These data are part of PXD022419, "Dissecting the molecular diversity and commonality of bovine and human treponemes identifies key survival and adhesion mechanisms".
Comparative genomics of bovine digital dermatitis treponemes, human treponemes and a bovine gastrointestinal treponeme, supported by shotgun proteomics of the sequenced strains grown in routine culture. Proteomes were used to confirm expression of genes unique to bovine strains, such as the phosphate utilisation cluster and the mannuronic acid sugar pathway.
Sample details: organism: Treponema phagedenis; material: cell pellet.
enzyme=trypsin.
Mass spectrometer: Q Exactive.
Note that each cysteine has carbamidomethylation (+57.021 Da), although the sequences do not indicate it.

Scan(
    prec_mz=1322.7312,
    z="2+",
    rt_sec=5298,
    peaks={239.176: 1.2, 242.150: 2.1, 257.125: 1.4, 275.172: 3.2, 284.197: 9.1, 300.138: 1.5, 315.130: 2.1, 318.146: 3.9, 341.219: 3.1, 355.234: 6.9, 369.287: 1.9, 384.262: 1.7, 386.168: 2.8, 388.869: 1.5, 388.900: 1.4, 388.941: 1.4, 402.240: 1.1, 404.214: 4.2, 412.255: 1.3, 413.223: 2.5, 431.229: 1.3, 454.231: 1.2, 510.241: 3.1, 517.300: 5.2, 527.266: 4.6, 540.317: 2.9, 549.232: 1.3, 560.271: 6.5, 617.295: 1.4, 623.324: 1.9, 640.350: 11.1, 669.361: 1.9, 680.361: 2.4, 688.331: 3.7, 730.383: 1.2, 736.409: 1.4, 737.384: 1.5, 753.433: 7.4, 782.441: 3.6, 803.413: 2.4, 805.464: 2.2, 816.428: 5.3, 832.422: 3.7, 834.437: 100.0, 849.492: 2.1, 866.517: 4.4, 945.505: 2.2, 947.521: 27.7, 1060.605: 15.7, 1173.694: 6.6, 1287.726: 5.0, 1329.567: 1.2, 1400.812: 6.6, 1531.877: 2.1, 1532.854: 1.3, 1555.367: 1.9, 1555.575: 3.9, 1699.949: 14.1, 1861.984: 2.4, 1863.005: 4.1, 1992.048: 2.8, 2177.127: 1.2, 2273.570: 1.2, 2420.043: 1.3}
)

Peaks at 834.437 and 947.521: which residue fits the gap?
The interval measures 113.084 and matches leucine or isoleucine (L/I), residue mass 113.084.

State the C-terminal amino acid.
Lysine, symbol K.

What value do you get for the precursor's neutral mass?
The calculation (m/z − 1.00728) × 2 returns 2643.448 Da.

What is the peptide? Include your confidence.
#1 IGLIAGQEYPAMLNIILPGYLEGAK (near certain)

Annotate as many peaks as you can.
y8	834.437
y9	947.521
y10	1060.605
y16	1699.949
internal PAMLNI	640.350
b3	284.197
internal GLIA	355.234
y11	1173.694
y13	1400.812
internal PGYLE	560.271
y8-H2O	816.428
y5	517.300
y12	1287.726
internal PAMLN	527.266
y4	404.214
y17	1863.005
internal PGY	318.146
b8	782.441
y3	275.172
internal LNI	341.219
internal AGQE	386.168
y18	1992.048
internal PAML	413.223
y6	680.361
b9	945.505
internal IAG	242.150
internal GQE	315.130
internal PAM	300.138
y7	737.384
internal AGQ	257.125
internal PGYLEG	617.295
internal LPGY	431.229
y20	2177.127

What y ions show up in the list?
y3, y4, y5, y6, y7, y8, y9, y10, y11, y12, y13, y16, y17, y18 and y20.